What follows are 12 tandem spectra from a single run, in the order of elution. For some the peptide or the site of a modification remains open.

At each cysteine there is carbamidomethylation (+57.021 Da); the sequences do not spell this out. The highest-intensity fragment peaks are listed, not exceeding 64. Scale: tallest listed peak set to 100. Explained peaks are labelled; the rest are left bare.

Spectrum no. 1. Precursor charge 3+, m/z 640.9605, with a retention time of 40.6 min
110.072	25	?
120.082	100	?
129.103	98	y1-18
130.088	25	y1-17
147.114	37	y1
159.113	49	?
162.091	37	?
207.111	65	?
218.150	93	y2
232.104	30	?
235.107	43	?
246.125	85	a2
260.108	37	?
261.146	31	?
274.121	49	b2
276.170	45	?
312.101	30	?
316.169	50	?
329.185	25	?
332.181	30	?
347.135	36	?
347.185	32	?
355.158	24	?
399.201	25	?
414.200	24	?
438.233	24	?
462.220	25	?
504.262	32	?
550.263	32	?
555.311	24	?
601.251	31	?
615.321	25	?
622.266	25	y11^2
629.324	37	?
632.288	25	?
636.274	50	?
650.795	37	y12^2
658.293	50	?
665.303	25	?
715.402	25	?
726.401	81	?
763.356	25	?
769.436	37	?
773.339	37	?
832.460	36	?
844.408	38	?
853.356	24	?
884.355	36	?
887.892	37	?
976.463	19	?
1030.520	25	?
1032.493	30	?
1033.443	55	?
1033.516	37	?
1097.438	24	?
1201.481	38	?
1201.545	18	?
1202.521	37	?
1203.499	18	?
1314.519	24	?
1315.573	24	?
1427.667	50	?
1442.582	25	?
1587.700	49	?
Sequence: LCYAIGGM(ox)PYQM(ox)TANAK (prob. 0.55); or none of these (prob. 0.45)
Measured neutral mass: 1919.860 Da

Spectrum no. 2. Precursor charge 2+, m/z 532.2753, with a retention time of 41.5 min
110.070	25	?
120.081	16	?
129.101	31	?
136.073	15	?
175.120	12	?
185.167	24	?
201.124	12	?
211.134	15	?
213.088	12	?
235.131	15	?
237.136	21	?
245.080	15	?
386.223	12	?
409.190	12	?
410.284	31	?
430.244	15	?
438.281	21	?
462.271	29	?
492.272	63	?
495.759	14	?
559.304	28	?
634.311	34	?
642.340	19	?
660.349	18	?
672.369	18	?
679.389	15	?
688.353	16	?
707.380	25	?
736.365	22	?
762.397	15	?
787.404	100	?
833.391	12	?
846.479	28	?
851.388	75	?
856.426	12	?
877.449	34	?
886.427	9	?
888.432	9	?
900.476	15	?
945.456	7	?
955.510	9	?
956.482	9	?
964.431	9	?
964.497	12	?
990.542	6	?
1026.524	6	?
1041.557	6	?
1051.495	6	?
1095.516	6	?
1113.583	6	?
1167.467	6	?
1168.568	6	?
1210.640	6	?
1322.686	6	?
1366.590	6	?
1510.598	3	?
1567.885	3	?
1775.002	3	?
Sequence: none found
Measured neutral mass: 1062.536 Da

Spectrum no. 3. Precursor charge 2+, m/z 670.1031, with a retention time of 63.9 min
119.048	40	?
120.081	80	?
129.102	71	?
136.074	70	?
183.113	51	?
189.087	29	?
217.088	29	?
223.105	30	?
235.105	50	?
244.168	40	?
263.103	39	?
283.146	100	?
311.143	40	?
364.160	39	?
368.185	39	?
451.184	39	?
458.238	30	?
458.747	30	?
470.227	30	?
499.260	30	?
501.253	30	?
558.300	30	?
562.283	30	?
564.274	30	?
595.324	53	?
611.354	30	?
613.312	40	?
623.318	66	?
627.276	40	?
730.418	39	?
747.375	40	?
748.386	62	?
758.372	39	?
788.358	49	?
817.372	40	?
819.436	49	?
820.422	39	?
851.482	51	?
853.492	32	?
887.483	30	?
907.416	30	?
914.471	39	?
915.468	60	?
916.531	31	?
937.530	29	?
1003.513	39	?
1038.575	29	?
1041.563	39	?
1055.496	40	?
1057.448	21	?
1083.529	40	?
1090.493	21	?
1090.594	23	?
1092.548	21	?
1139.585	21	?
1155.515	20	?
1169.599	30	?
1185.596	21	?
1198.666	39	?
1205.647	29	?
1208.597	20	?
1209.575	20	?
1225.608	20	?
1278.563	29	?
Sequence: no peptide assigned
Measured neutral mass: 1338.192 Da

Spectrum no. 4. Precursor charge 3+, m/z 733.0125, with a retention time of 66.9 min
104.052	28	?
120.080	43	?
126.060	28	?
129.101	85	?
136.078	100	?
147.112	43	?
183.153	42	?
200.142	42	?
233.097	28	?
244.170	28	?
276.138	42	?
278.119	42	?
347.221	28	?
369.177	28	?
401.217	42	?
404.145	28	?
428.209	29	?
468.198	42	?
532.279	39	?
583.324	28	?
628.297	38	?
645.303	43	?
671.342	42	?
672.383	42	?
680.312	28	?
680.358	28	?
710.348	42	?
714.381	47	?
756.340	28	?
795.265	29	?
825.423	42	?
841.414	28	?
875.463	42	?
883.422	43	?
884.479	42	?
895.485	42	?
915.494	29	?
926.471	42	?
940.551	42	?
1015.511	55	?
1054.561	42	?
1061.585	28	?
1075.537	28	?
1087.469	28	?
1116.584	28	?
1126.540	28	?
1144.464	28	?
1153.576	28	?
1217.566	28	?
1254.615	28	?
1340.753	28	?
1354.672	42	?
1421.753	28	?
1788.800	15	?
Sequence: no peptide assigned
Measured neutral mass: 2196.016 Da

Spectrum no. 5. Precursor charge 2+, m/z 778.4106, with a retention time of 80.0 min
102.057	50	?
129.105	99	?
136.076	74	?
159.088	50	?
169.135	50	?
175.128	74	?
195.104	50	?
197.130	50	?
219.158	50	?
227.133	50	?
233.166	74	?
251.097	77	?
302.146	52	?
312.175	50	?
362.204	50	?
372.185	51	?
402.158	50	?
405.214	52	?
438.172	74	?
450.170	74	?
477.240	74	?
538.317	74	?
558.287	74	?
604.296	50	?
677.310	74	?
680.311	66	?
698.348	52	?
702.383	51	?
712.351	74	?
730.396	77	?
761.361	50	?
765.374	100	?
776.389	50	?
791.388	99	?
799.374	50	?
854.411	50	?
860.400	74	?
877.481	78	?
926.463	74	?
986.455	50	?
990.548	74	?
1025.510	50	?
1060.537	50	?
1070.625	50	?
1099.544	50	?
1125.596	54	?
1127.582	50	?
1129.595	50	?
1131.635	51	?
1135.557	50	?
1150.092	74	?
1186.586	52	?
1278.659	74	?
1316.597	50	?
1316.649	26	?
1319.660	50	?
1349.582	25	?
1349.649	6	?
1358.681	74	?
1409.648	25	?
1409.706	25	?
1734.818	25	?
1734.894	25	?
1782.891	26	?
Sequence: unknown
Measured neutral mass: 1554.807 Da

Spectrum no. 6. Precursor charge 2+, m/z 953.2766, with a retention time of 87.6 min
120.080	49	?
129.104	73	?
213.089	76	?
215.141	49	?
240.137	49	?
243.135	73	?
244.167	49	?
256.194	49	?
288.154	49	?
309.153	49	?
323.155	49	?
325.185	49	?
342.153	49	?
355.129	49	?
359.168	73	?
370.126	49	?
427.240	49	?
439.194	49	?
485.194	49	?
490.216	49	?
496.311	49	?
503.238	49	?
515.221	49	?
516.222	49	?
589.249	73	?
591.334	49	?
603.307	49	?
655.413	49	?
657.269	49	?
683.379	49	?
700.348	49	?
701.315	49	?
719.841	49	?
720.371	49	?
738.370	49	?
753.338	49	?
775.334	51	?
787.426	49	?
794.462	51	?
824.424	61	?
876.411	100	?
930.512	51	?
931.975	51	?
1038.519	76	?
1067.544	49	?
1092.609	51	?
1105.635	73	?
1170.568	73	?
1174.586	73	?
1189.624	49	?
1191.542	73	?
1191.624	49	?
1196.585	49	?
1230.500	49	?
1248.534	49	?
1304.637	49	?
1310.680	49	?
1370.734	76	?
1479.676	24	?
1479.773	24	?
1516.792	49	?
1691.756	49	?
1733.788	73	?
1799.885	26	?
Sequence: no reliable match
Measured neutral mass: 1904.539 Da

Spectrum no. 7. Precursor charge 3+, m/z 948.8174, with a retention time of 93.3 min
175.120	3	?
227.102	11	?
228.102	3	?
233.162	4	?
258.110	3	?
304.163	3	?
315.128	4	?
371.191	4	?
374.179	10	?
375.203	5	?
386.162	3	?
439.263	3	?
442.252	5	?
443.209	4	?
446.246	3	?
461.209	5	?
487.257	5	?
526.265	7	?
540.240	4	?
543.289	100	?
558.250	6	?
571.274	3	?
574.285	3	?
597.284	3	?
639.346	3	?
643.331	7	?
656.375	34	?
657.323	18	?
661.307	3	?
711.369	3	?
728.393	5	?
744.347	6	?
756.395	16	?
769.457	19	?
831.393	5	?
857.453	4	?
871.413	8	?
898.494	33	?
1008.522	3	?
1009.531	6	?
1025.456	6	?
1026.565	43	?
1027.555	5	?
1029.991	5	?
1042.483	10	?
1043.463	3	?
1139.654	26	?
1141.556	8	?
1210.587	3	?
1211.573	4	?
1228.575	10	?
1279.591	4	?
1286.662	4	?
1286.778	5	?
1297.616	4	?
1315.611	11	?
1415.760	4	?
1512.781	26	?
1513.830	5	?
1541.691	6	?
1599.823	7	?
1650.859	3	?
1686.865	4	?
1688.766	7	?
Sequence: not identified
Measured neutral mass: 2843.430 Da

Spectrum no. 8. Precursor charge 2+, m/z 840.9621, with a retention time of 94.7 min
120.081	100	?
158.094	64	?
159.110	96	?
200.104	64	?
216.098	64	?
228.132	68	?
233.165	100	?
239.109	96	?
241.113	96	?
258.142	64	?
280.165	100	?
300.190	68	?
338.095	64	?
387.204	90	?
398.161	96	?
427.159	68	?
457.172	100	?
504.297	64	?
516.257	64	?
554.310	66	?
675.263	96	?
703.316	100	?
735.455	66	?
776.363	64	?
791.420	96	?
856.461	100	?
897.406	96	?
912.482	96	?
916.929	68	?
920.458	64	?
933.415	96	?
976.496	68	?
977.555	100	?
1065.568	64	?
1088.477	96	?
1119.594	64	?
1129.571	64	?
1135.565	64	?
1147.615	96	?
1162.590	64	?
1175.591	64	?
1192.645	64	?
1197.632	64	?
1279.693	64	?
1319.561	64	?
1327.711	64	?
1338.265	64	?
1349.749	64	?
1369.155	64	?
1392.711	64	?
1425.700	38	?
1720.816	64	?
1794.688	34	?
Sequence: no reliable match
Measured neutral mass: 1679.910 Da

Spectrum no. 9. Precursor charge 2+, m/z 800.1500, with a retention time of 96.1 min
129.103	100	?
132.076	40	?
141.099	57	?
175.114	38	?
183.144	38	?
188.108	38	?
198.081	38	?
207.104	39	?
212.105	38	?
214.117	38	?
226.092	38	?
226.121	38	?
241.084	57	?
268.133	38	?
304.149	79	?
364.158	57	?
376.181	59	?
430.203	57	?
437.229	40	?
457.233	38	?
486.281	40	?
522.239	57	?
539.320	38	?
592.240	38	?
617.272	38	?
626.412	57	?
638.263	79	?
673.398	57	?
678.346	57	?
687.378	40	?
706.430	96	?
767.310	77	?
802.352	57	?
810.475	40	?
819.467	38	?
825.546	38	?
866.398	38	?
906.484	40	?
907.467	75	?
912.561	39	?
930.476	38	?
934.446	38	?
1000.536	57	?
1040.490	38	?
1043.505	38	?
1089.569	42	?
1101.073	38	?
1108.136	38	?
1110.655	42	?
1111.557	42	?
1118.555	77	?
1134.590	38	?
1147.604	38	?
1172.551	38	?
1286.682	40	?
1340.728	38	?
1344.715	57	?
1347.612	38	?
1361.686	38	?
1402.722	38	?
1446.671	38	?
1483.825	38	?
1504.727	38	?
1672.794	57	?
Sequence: not identified
Measured neutral mass: 1598.285 Da

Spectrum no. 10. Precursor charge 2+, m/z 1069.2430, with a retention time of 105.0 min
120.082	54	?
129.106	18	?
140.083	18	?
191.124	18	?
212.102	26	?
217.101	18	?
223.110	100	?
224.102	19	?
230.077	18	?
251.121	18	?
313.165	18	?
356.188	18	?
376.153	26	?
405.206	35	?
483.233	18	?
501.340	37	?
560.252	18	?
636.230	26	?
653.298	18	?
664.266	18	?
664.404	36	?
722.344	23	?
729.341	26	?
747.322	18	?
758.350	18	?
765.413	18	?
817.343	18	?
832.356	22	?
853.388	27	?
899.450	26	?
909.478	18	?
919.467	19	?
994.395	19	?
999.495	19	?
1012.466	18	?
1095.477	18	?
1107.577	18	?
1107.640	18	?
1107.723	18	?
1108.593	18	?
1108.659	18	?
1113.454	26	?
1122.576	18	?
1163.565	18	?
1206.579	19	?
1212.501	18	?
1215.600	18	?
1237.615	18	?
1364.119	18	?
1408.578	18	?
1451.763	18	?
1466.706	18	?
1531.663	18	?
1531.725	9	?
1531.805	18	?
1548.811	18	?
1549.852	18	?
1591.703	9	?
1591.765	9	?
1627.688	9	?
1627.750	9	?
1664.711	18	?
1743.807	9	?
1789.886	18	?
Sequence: no peptide assigned
Measured neutral mass: 2136.471 Da

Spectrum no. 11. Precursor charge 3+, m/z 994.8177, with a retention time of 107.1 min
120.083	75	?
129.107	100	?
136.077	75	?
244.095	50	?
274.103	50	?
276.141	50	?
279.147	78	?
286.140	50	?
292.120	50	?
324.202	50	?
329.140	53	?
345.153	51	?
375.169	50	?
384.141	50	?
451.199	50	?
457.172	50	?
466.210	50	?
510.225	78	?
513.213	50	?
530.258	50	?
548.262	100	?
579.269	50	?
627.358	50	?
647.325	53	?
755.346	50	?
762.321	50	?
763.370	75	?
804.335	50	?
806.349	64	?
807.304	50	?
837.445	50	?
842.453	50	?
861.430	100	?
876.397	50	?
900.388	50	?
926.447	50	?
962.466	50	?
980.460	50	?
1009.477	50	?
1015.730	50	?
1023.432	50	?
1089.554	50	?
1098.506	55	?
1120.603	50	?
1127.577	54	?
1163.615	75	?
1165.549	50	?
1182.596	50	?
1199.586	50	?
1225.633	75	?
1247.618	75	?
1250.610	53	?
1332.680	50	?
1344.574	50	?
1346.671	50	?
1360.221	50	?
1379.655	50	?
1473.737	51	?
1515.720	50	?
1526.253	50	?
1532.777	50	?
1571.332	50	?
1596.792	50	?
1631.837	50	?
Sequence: no reliable match
Measured neutral mass: 2981.431 Da

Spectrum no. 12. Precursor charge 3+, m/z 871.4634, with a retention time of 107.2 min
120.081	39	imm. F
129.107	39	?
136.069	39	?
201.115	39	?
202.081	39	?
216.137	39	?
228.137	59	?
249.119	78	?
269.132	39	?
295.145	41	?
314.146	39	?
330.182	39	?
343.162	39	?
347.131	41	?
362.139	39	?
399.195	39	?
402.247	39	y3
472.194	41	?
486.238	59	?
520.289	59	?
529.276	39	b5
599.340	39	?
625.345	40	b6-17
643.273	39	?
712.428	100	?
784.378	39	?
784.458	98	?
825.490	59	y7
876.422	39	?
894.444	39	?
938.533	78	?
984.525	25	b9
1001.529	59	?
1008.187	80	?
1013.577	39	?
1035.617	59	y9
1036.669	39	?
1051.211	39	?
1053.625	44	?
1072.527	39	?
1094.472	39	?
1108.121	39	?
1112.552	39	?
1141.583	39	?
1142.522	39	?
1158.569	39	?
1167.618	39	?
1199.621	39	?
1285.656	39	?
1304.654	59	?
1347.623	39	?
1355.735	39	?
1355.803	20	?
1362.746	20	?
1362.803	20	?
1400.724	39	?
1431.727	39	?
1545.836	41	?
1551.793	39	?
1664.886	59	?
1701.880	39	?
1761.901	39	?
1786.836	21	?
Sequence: FGNPLLVQDVESYDPILNPVLNR (prob. 0.60); or none of these (prob. 0.40)
Measured neutral mass: 2611.368 Da

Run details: Sampled organism(s): Cyprinus carpio. The sample: material: skin mucus; treatment: Ichthyophthirius multifiliis exposure by cohabitation; time: 9 days post-exposure; group: exposed 9 days. The enzyme used for digestion was trypsin. Note that the instrument was TripleTOF 5600.